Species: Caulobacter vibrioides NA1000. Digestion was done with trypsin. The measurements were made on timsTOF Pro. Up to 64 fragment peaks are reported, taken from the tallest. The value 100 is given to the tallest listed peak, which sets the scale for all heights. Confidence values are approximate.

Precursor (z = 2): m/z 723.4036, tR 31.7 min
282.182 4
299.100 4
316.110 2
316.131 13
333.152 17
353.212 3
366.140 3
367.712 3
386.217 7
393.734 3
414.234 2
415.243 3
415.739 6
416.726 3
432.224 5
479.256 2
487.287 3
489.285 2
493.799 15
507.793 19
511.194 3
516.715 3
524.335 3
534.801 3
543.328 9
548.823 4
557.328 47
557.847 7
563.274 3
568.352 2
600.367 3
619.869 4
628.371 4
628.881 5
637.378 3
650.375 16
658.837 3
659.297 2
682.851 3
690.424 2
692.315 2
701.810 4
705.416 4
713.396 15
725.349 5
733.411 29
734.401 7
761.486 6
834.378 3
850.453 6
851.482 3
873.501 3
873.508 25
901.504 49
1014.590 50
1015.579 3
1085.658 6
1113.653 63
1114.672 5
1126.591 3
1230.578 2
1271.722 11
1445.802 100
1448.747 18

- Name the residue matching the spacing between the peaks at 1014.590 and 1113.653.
  The difference is 99.063, which corresponds to valine (V), residue mass 99.068.

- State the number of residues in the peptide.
  Residue count: 13.

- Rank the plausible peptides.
  ATGRPIHPAIVWQ
Est. probability: 99%

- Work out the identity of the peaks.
  282.182 internal PAI, 316.131 y2-NH3, 333.152 y2, 386.217 b4, 415.739 b8²⁺, 432.224 y3, 507.793 b10²⁺, 548.823 b11-NH3²⁺, 557.328 b11²⁺, 650.375 b12²⁺, 705.416 a7, 713.396 y6, 733.411 b7, 850.453 y7, 873.508 a9, 901.504 b9, 1014.590 b10, 1085.658 a11, 1113.653 b11, 1445.802 p

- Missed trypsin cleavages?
  No site was missed.

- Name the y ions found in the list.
  y2, y3, y6 and y7.